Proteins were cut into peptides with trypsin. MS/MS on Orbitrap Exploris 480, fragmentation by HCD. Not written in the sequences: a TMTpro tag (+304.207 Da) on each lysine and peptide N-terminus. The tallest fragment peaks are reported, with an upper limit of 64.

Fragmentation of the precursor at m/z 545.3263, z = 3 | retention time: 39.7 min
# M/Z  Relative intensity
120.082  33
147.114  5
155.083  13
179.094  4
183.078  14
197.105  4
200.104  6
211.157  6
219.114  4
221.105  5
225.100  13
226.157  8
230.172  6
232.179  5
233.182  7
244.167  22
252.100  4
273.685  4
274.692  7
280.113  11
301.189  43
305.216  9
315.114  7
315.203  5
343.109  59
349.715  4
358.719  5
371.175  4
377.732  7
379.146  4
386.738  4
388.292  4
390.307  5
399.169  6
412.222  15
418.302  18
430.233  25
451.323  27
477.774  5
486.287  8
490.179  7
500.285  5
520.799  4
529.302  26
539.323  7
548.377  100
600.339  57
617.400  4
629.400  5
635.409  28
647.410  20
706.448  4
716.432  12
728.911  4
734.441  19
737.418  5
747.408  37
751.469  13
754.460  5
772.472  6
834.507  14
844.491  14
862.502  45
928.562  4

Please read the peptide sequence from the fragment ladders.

The precursor is at m/z 545.3263, its charge is 3+, and its neutral mass is 1632.957 Da.

y ladder, read from the C-terminal end, beginning with water plus a proton (19.018):
y1 451.323: +432.305 = K(+304.21)
y2 548.377: +97.054 = P
y3 635.409: +87.032 = S
y4 772.472: +137.063 = H
The last y ion falls 861.49 short of MH+, which corresponds to an unread stretch

Reading the b ions from the N-terminus, with a proton (1.007) as the start:
b1 418.302: +417.295 = L/I with the terminal +304.21
b3 647.410: +229.108 = a gap consistent with Q + T
b4 734.441: +87.031 = S
b5 862.502: +128.061 = Q

Partial sequence: L[229.108]SQHSPK. I and L are not distinguished.

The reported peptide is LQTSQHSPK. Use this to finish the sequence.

229.108 Da is QT, whose residues add up to 229.106.
Peptide mass: 1632.944 Da (calculated).

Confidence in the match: very high
Marked peaks: 451.323 is y1, 548.377 is y2, 274.692 is y2 2+, 635.409 is y3, 772.472 is y4, 386.738 is y4 2+, 418.302 is b1, 647.410 is b3, 734.441 is b4, 862.502 is b5, 500.285 is b6 2+, 617.400 is y3-H2O, 754.460 is y4-H2O, 377.732 is y4-H2O 2+, 629.400 is b3-H2O, 716.432 is b4-H2O, 844.491 is b5-H2O, 390.307 is a1, 706.448 is a4, 834.507 is a5, 539.323 is precursor-H2O 3+, 305.216 is cleaved tag